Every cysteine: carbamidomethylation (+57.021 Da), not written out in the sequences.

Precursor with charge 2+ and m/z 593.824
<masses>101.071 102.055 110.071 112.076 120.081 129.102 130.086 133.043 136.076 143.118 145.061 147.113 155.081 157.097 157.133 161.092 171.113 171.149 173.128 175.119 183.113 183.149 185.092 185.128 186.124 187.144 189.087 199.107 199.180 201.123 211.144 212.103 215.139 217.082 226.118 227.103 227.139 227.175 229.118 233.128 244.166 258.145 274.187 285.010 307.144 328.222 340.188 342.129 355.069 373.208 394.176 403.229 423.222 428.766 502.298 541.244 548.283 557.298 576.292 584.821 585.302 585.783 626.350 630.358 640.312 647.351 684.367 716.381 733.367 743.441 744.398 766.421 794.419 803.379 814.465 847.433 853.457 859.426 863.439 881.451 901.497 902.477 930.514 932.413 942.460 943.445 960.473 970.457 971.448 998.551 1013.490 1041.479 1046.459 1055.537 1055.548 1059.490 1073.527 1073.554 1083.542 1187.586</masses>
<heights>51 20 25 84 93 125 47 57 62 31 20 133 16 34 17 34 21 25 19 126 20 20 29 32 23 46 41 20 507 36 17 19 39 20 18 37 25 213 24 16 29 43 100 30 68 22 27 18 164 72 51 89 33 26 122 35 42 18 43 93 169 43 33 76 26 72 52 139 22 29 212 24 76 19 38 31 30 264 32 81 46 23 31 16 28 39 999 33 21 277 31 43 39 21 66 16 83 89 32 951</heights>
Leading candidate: LLTDNQVEVR
P(correct): 0.99
Bonds covered: 9 of 9
Order not shown by the fragments: none
Matched peaks:
| m/z | ion |
|---|---|
| 101.07 | immonium Q |
| 102.06 | immonium E |
| 175.12 | y1+ |
| 187.14 | internal LT-CO |
| 189.09 | internal TD-CO |
| 199.18 | a2+ |
| 201.12 | internal VE-CO |
| 215.14 | internal LT |
| 217.08 | internal TD |
| 227.18 | b2+ |
| 229.12 | internal VE |
| 274.19 | y2+ |
| 328.22 | b3+ |
| 403.23 | y3+ |
| 502.30 | y4+ |
| 557.30 | b5+ |
| 584.82 | prec-H2O++ |
| 630.36 | y5+ |
| 744.40 | y6+ |
| 859.43 | y7+ |
| 942.46 | y8-H2O+ |
| 943.45 | y8-NH3+ |
| 960.47 | y8+ |
| 1055.55 | y9-H2O+ |
| 1073.55 | y9+ |

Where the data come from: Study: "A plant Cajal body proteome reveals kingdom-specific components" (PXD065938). The sample is from Nicotiana benthamiana. Sample conditions: material: leaf nuclear fractions and isolated Cajal bodies; extract: fluorescence-activated sorted nuclei and particles, crosslink reversed; method: label-free, Orbitrap Exploris 480, top20 HCD; pooled peak list. The peptides come from proteins digested with trypsin. The software merged each recognised isotope cluster into one peak at charge 1.